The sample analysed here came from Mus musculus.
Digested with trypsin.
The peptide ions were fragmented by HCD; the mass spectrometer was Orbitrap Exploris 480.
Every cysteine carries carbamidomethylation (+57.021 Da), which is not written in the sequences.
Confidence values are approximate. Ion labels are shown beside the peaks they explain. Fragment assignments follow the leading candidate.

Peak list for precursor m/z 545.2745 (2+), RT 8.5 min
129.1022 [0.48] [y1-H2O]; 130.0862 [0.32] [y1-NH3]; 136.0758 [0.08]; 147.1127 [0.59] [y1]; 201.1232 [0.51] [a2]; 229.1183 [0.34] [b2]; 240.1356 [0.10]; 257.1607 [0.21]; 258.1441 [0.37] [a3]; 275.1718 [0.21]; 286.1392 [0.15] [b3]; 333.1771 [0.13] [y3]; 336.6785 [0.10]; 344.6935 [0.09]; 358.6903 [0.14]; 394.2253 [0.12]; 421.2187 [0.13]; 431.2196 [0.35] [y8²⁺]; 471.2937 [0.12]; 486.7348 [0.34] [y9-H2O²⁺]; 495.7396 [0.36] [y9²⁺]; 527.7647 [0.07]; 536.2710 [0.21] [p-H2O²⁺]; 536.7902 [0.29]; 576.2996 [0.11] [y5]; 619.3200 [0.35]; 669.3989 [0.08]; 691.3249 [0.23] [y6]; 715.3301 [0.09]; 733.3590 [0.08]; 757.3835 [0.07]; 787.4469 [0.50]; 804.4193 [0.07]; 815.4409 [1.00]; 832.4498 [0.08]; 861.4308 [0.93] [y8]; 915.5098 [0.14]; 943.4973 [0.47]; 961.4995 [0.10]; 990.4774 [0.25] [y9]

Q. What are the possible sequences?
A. VEGLDKDGEK (0.99)